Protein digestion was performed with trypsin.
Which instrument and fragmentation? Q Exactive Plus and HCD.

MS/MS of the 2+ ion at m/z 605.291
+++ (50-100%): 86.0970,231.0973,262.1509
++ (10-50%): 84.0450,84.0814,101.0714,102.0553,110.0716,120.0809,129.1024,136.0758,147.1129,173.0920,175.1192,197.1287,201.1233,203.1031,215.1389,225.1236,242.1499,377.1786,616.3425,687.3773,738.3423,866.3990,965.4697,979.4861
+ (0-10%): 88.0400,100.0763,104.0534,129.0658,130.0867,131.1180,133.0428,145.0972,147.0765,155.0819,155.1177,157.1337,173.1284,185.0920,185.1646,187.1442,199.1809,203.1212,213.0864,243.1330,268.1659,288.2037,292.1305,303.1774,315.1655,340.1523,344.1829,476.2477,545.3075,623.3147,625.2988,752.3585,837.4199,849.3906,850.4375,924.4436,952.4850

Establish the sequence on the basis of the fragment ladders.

For the precursor at m/z 605.291 in charge state 2+, the neutral mass is 1208.567 Da.

From the C-terminus, the y series, with water plus one proton (19.018) as its origin:
y1 175.1192: +156.1014 = R
y2 262.1509: +87.0317 = S
y3 377.1786: +115.0277 = a gap consistent with D
y4 476.2477: +99.0691 = V
y5 623.3147: +147.0670 = F
y6 738.3423: +115.0276 = D
y7 866.3990: +128.0567 = Q
y8 979.4861: +113.0871 = L/I
Last y ion to whole peptide (MH+): 230.09 = a mass that would fit E + T

b series (read from the N-terminus; start 1.007, a proton):
b2 231.0973: +230.0900 = a mass that would fit E + T, or M + V
b3 344.1829: +113.0856 = L/I

So far the sequence reads [gap 230.0900]LQDFV[gap 115.0277]SR, with masses in place of the unread parts. L = Leu or Ile.

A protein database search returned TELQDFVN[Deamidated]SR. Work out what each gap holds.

The gap of 230.0900 is TE, calculated 230.090.
The gap of 115.0277 is N[Deamidated], calculated 115.027.
The whole peptide comes to 1208.567 Da, against 1208.567 measured.

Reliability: very strong
Annotation: 86.0970 is immonium L/I, 262.1509 is y2, 231.0973 is b2, 203.1031 is a2, 215.1389 is int. EL-28, 738.3423 is y6, 175.1192 is y1, 120.0809 is immonium F, 377.1786 is y3, 979.4861 is y8, 84.0450 is immonium E-18, 101.0714 is immonium Q, 102.0553 is immonium E, 866.3990 is y7, 225.1236 is int. EL-18, 242.1499 is int. LQ, 623.3147 is y5, 476.2477 is y4, 243.1330 is int. EL, 213.0864 is b2-18, 344.1829 is b3, 88.0400 is immonium D